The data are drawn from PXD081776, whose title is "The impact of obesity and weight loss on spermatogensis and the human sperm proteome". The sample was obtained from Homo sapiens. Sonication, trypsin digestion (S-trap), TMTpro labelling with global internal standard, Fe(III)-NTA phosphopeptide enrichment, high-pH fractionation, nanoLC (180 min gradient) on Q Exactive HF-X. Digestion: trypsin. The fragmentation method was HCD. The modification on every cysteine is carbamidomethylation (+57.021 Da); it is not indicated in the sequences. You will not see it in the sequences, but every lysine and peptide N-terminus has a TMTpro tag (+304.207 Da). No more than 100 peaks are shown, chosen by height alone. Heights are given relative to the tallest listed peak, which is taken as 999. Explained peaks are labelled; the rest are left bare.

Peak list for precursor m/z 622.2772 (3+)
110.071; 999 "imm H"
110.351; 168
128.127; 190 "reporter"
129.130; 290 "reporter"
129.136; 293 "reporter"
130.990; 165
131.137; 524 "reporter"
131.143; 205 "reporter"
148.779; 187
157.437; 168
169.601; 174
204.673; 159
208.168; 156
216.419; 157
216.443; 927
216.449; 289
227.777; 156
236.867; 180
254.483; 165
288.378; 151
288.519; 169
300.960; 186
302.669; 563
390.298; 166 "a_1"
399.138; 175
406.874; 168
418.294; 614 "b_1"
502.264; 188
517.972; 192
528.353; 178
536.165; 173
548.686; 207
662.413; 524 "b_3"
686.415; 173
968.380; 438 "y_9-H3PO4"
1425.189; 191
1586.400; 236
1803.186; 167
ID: LPFHGYES[Phospho]ACSGR
ID confidence: 0.45
Other possibilities: LPFHGYESACS[Phospho]GR (prob. 0.35); LPFHGY[Phospho]ESACSGR (prob. 0.05)
The peaks do not settle the modification site.
From protein: Sperm microtubule inner protein 6 (SPMIP6, Q8NCR6)
Species: Homo sapiens
Precursor neutral mass: 1863.810 Da